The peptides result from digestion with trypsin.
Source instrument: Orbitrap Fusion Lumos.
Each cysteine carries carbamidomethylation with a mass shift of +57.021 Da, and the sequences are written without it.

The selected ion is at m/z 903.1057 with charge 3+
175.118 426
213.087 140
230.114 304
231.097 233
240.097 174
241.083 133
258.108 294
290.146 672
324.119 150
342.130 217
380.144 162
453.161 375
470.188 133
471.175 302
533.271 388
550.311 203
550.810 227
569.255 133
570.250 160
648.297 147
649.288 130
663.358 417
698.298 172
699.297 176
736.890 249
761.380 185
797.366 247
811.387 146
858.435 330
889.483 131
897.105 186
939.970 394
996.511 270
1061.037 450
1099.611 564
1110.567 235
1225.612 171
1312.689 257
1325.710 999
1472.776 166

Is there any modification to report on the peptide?
Yes. To report: deamidation on N20.

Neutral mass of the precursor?
It is 2706.295 Da, since (m/z − 1.00728) × 3 gives that value.

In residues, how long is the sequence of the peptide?
The peptide has 22 residues.

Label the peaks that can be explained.
175.118 is y1; 290.146 is y2; 533.271 is y4; 648.297 is y5; 761.380 is y6; 889.483 is y7; 1099.611 is y9; 550.311 is y9++; 1325.710 is y11; 663.358 is y11++; 1472.776 is y12; 736.890 is y12++; 858.435 is y14++; 939.970 is y15++; 996.511 is y16++; 1061.037 is y17++; 1110.567 is y18++; 1225.612 is y20++; 258.108 is b2; 240.097 is b2-H2O; 241.083 is b2-NH3; 342.130 is b3-NH3; 470.188 is b4-H2O; 471.175 is b4-NH3; 569.255 is b5-H2O; 698.298 is b6-H2O; 811.387 is b7-H2O; 230.114 is a2; 897.105 is p-H2O+++; 213.087 is ET-H2O internal; 231.097 is ET internal; 550.810 is y9++ iso1

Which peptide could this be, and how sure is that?
QETEVELYNEFPEPIKLDKN(+0.98)DR 0.99